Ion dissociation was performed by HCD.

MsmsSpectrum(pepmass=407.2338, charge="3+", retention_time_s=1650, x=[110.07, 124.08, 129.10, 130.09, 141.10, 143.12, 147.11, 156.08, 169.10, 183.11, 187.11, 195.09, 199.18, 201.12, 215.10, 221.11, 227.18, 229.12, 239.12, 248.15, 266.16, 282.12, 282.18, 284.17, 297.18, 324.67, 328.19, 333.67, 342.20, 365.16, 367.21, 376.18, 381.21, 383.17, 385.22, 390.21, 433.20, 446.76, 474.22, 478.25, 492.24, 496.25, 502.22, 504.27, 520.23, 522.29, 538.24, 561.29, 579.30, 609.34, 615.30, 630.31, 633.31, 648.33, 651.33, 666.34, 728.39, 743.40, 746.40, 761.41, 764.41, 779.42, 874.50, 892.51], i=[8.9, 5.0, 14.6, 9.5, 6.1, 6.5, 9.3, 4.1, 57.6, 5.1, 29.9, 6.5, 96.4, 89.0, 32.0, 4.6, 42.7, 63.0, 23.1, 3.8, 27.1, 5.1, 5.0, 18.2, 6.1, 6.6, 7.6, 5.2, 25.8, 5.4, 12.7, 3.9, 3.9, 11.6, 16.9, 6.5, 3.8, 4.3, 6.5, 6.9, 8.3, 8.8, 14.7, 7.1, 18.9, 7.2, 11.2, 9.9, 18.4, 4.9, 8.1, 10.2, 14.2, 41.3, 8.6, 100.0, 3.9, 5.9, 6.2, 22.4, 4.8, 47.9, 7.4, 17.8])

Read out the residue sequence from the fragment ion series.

Precursor m/z 407.2338, charge 3+, neutral mass 1218.680 Da.

The y ladder begins at 19.018 (water plus a proton) and is read from the C-terminus:
y1 147.11: +128.09 = K
y2 284.17: +137.06 = H
y3 385.22: +101.05 = T
y4 522.29: +137.07 = H
y5 579.30: +57.01 = G
y6 666.34: +87.04 = S
y7 779.42: +113.08 = L/I
y8 892.51: +113.09 = L/I
End of the y ladder to MH+: 327.18 = a stretch of undetermined residues

b series, N-terminal residue first, counted from a proton (1.007):
b2 215.10: +214.09 = a gap that could be D + V
b3 328.19: +113.09 = L/I

That gives [214.09 Da]LLLSGHTHK; these steps do not settle the rest. Read L as L or I.

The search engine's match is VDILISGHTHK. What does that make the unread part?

214.09: VD, 214.095 by calculation
Calculated mass 1218.672 Da; observed 1218.680 Da.

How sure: 0.99
Peaks accounted for: 110.07 [imm. H] | 129.10 [y1-H2O] | 130.09 [y1-NH3] | 147.11 [y1] | 183.11 [IS-H2O internal] | 187.11 [a2] | 195.09 [GH internal] | 199.18 [IL-CO internal] | 201.12 [IS internal] | 215.10 [b2] | 221.11 [HT-H2O internal] | 227.18 [IL internal] | 229.12 [DI internal] | 239.12 [HT internal] | 266.16 [y2-H2O] | 282.12 [SGH internal] | 284.17 [y2] | 324.67 [y6-H2O^2] | 328.19 [b3] | 333.67 [y6^2] | 342.20 [DIL internal] | 367.21 [y3-H2O] | 376.18 [HTH internal] | 381.21 [y7-H2O^2] | 383.17 [SGHT internal] | 385.22 [y3] | 390.21 [y7^2] | 433.20 [GHTH internal] | 446.76 [y8^2] | 504.27 [y4-H2O] | 522.29 [y4] | 561.29 [y5-H2O] | 579.30 [y5] | 648.33 [y6-H2O] | 666.34 [y6] | 761.41 [y7-H2O] | 779.42 [y7] | 874.50 [y8-H2O] | 892.51 [y8]